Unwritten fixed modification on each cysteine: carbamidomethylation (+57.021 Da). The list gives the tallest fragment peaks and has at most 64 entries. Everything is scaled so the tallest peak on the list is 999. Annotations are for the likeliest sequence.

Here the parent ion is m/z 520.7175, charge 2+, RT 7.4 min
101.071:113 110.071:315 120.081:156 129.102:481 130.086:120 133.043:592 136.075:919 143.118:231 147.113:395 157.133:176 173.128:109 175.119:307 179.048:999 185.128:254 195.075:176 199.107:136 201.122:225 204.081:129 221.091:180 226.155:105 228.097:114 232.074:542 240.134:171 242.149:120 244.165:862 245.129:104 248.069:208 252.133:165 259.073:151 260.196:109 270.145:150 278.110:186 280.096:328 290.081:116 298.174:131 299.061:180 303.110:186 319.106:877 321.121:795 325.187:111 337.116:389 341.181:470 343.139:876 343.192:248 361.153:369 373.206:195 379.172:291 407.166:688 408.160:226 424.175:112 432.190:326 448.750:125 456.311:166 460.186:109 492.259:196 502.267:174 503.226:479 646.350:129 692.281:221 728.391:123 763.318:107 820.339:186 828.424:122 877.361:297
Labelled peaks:
mz,ion
175.119,y1 +R
692.281,y6
763.318,y7 +A
820.339,y8 +G
877.361,y9 +G
221.091,b2 +YG
278.110,b3 +G
136.075,immonium Y
Proposed sequence: YGGAGEDESR (0.90)
Modified residues: none | Mass error: -0.2 ppm | Intensity explained: 13% | Precursor neutral mass: 1039.420 Da

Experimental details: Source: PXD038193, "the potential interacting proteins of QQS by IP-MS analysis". This sample is of Arabidopsis thaliana origin. The sample: material: anthers; time: flower stage 12-15; genotype: QQS overexpression (35S:QQS-GFP); extract: anti-GFP immunoprecipitation. The protease here was trypsin. The instrument in this experiment was LTQ; ions were fragmented by HCD.